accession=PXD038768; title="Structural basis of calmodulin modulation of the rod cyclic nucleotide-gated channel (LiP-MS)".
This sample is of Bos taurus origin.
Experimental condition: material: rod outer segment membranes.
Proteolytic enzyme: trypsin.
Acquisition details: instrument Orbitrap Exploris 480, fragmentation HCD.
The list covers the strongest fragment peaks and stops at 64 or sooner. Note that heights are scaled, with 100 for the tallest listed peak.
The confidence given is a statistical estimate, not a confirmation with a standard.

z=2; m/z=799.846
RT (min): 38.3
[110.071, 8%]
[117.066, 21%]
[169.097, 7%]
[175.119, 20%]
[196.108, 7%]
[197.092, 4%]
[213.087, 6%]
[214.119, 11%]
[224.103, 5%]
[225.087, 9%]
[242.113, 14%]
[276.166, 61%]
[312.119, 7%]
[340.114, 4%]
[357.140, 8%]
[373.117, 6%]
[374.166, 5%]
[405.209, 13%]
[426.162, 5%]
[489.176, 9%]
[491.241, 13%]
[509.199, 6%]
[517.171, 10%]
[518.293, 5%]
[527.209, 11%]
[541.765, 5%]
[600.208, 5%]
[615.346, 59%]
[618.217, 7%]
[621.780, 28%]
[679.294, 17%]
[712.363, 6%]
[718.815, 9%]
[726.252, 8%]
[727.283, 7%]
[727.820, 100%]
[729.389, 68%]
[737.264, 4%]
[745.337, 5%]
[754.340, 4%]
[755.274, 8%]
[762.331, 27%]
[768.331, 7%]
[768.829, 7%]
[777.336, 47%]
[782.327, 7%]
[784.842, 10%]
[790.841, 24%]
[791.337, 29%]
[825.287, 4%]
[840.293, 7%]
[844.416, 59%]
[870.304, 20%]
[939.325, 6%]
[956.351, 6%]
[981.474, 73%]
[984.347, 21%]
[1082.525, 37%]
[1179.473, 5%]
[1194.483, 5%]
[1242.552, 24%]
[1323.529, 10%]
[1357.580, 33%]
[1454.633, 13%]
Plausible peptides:
- [Carbamidomethyl]-SPDC[Carbamidomethyl]THDNPLETR (80%)
Neutral mass: 1597.677 Da
Peak identities: 110.071 [imm H]; 117.066 [a1]; 175.119 [y1]; 213.087 [internal PD]; 214.119 [a2]; 224.103 [b2-H2O]; 242.113 [b2]; 276.166 [y2]; 357.140 [b3]; 373.117 [internal PDC[Carbamidomethyl]]; 405.209 [y3]; 489.176 [a4]; 491.241 [y8++]; 517.171 [b4]; 518.293 [y4]; 541.765 [y9++]; 600.208 [b5-H2O]; 615.346 [y5]; 618.217 [b5]; 621.780 [y10++]; 679.294 [y11++]; 712.363 [y6-NH3]; 718.815 [y12-H2O++]; 726.252 [internal PDC[Carbamidomethyl]THD]; 727.283 [a6]; 727.820 [y12++]; 729.389 [y6]; 737.264 [b6-H2O]; 755.274 [b6]; 790.841 [precursor-H2O++]; 791.337 [precursor-NH3++]; 844.416 [y7]; 870.304 [b7]; 956.351 [a8]; 981.474 [y8]; 984.347 [b8]; 1082.525 [y9]; 1194.483 [b10]; 1242.552 [y10]; 1323.529 [b11]; 1357.580 [y11]; 1454.633 [y12]